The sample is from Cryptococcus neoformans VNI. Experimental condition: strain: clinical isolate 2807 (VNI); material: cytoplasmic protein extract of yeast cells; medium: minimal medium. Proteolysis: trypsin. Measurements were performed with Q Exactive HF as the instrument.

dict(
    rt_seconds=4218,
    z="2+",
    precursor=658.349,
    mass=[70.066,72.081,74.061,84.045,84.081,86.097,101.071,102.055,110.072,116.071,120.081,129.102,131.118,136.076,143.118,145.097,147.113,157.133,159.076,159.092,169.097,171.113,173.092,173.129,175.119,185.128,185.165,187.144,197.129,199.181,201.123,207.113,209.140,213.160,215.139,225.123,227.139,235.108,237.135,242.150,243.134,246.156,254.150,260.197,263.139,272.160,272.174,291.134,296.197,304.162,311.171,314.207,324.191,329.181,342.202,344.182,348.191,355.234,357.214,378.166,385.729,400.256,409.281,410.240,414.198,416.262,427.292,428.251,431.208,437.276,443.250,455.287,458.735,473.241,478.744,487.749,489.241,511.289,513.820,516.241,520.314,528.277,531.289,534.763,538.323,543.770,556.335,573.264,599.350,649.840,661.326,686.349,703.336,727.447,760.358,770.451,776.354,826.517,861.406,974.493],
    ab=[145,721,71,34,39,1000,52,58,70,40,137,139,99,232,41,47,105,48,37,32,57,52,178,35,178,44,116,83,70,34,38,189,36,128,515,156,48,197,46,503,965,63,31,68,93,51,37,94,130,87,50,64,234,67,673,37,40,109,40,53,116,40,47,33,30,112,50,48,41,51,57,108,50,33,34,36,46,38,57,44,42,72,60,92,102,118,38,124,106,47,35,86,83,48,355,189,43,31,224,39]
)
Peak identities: Imm-V at 72.081 | Imm-T at 74.061 | Imm-E-H2O at 84.045 | Imm-L/I at 86.097 | a1 at 102.055 | GI-CO internal at 143.118 | IA-CO internal at 157.133 | TG internal at 159.076 | GI internal at 171.113 | y1 at 175.119 | IA internal at 185.128 | LV-CO internal at 185.165 | LV internal at 213.160 | a2 at 215.139 | b2-H2O at 225.123 | b2 at 243.134 | y2 at 246.156 | LTG-H2O internal at 254.150 | LTG internal at 272.160 | a3 at 314.207 | b3-H2O at 324.191 | LTGG internal at 329.181 | b3 at 342.202 | y4 at 416.262 | a4 at 427.292 | y9²⁺ at 431.208 | b4-H2O at 437.276 | b4 at 455.287 | y10-H2O²⁺ at 478.744 | y10²⁺ at 487.749 | y11-H2O²⁺ at 528.277 | y5 at 531.289 | b5-H2O at 538.323 | b5 at 556.335 | precursor-NH3²⁺ at 649.840 | y7 at 703.336 | y8 at 760.358 | y9 at 861.406 | y10 at 974.493
Best candidate: ELVLTGGDDGIAR
How sure: almost certain
Modifications: none
Calculated monoisotopic mass: 1314.6779 Da
Matched intensity: 57%
Bonds covered: 9 of 12
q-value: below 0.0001
From protein: Prp8 binding protein (CNAG_03584, J9VYJ9)
Taxon: Cryptococcus neoformans
Looks chimeric with: LQIWDTAGQER, charge 2, m/z 658.83; its peaks: b2 at 242.150 | y2 at 304.162 | b3 at 355.234 | y4 at 489.241 | y6 at 661.326 | y7 at 776.354